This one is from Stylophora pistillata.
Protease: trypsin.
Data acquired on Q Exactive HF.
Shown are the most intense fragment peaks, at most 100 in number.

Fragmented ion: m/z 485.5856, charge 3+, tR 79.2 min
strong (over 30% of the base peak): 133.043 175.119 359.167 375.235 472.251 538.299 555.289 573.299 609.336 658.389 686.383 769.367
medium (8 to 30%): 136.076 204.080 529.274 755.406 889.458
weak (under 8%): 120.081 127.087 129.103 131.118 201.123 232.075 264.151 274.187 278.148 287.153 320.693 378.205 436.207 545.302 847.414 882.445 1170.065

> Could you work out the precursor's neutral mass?
Using (m/z − 1.00728) × 3, the mass is 1453.735 Da.

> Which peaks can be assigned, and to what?
175.119 (y1 +R); 274.187 (y2 +V); 375.235 (y3 +T); 538.299 (y4 +Y); 609.336 (y5 +A); 769.367 (y6 +C[+57.0215]); 882.445 (y7 +L); 359.167 (b3 +RSN[+0.9840]); 472.251 (b4 +L); 573.299 (b5 +T); 287.153 (b5^2); 686.383 (b6 +L); 555.289 (b5-18); 278.148 (b5-18^2); 545.302 (a5); 658.389 (a6); 201.123 (internal-TV); 204.080 (internal-C[+57.0215]A-28); 232.075 (internal-C[+57.0215]A); 133.043 (Imm-C(cam)); 136.076 (Imm-Y)

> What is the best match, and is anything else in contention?
RSN[+0.9840]LTLC[+57.0215]AYTVR
Match confidence: 98%
Alternative assignments: none

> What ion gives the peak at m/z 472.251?
m/z 472.251 is due to b4, that is, the first 4 residues (RSNL), charge 1+.